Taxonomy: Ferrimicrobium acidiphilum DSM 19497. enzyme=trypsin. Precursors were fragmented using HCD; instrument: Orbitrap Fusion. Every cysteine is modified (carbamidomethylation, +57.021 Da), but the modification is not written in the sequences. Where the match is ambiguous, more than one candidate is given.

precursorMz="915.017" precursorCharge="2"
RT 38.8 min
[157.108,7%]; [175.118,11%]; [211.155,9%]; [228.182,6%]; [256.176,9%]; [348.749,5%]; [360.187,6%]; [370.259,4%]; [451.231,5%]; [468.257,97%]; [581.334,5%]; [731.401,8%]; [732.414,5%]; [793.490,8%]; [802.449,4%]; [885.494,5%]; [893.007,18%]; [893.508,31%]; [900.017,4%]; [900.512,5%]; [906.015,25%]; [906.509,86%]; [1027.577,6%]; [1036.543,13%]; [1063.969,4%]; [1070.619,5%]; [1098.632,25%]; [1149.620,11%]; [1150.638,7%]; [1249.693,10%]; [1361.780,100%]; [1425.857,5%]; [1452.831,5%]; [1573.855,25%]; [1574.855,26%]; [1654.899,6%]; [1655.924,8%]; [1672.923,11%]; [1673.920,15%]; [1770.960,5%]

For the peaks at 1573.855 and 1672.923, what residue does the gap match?
A residue mass of 99.068, that of valine (V), matches the observed gap of 99.068.

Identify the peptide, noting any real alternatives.
RVPDLVISFAPASVTTR
Assignment confidence: secure

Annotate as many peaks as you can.
157.11  y1-H2O
175.12  y1
228.18  a2
256.18  b2
360.19  y3-NH3
451.23  b4-NH3
468.26  b4
581.33  b5
731.40  y7
793.49  b7
802.45  y8
906.02  precursor-H2O++
906.51  precursor-NH3++
1027.58  b9
1036.54  y10
1098.63  b10
1149.62  y11
1249.69  b12-NH3
1361.78  y13
1452.83  b14
1573.86  y15
1574.86  y15 M+1
1654.90  b16
1655.92  y16-NH3
1672.92  y16
1673.92  y16 M+1